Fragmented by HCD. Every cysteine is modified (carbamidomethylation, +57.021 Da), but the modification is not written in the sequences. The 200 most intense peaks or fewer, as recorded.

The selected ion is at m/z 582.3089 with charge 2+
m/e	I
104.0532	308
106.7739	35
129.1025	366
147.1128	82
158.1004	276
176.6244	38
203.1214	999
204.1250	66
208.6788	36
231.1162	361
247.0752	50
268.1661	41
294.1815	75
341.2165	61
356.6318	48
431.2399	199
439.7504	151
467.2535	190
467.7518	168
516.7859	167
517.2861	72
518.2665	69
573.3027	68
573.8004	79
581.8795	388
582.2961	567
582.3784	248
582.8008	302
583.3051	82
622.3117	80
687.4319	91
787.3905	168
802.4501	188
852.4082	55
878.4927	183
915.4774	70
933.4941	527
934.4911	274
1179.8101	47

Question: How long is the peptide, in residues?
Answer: Its length is 9 residues.

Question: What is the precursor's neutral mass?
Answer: Result 1162.603 Da; calc: (m/z − 1.00728) × 2.

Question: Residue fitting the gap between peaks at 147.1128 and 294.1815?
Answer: The distance between the peaks is 147.0687, which fits the residue mass of phenylalanine (F), 147.0684.

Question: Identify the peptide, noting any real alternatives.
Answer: MVMDKKHFK (very strong)

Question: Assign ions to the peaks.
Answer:
mz,ion
147.11,y1
294.18,y2
431.24,y3
687.43,y5
802.45,y6
933.49,y7
467.25,y7(2+)
516.79,y8(2+)
231.12,b2
129.10,y1-18
203.12,a2
573.30,parent-18(2+)
247.08,internal MD
104.05,imm(M)
204.13,a2+i
467.75,y7(2+)+i
517.29,y8(2+)+i
573.80,parent-18(2+)+i
934.49,y7+i

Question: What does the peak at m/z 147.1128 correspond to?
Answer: Ion y1 is the peak at m/z 147.1128: the last residue (K), charge 1+.

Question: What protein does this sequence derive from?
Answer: StAR-related lipid transfer protein 7, mitochondrial (STARD7, Q9NQZ5), residues 143 to 151.